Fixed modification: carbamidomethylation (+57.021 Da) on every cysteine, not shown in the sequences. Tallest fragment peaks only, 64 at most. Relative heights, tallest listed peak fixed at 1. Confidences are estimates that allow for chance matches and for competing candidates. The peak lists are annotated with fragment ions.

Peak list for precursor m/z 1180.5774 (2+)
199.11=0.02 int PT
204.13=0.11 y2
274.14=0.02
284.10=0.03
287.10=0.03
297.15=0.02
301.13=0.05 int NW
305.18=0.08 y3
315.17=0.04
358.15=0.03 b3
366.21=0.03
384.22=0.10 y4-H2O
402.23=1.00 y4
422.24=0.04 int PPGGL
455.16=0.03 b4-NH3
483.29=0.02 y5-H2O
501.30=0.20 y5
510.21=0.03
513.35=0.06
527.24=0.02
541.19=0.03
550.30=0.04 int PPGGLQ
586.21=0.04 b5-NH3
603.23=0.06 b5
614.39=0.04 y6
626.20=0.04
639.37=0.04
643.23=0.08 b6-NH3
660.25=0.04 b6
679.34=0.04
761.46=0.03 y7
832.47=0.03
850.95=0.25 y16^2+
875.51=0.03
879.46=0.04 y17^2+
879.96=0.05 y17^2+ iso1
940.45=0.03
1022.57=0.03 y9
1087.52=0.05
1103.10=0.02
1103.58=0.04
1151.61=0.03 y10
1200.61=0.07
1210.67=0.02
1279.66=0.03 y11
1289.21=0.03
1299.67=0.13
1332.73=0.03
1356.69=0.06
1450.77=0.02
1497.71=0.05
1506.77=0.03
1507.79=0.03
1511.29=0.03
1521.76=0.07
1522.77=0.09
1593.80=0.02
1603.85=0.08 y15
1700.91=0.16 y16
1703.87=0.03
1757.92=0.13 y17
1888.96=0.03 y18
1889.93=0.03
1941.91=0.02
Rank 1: GNWNMGPPGGLQEFNFIVPTGK
Confidence: near certain
Mods: none
Molecular formula: C108H158N28O30S
Protein match: Far upstream element-binding protein 1 (FUBP1, Q96AE4)
Observed mass: 2359.140 Da

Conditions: Species of origin: Homo sapiens. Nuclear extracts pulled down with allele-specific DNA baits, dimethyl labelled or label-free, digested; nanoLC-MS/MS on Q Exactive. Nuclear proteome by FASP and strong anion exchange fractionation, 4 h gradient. Precursors were fragmented using HCD.